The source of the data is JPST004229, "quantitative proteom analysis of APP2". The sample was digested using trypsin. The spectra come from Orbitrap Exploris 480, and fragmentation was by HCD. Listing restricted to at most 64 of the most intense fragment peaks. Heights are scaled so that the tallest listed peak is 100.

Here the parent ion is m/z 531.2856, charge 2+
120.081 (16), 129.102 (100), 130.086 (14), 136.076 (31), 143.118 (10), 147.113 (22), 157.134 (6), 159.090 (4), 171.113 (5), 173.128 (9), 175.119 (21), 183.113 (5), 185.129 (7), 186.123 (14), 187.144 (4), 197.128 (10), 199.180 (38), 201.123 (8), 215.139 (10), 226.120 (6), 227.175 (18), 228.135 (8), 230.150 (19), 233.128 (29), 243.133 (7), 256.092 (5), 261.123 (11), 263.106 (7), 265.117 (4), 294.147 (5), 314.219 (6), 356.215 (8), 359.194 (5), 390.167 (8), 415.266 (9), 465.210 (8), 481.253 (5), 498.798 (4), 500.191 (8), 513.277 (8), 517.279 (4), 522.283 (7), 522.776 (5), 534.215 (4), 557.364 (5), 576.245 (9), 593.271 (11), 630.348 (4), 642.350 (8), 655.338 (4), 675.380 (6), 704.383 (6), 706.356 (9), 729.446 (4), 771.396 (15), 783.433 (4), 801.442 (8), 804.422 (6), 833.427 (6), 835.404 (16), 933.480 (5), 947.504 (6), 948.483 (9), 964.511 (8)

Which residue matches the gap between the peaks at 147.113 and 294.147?
Gap 147.034: methionine (M) with oxidation, residue mass 147.035.

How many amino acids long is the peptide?
A total of 9 residues.

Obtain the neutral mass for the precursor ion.
1060.557 Da, found by subtracting 1.00728 from the m/z and multiplying the difference by 2.

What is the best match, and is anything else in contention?
LLEIQGNM(ox)K (confidence 99%)

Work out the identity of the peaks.
147.113 (y1), 294.147 (y2), 465.210 (y4), 593.271 (y5), 706.356 (y6), 835.404 (y7), 948.483 (y8), 227.175 (b2), 356.215 (b3), 129.102 (y1-H2O), 130.086 (y1-NH3), 230.150 (y2-CH4SO), 576.245 (y5-NH3), 771.396 (y7-CH4SO), 199.180 (a2), 522.283 (precursor-H2O++), 522.776 (precursor-NH3++)

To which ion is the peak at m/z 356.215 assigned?
The peak at m/z 356.215 is b3: the first 3 residues (LLE), charge 1+.

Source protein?
Trigger factor-like protein TIG, Chloroplastic (TIG, Q8S9L5), residues 436 to 444; the same sequence is also encoded elsewhere (other genes: 1).

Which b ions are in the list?
b2 and b3.

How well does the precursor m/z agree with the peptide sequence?
Against the calculated m/z of 531.2866, the error is -1.9 ppm.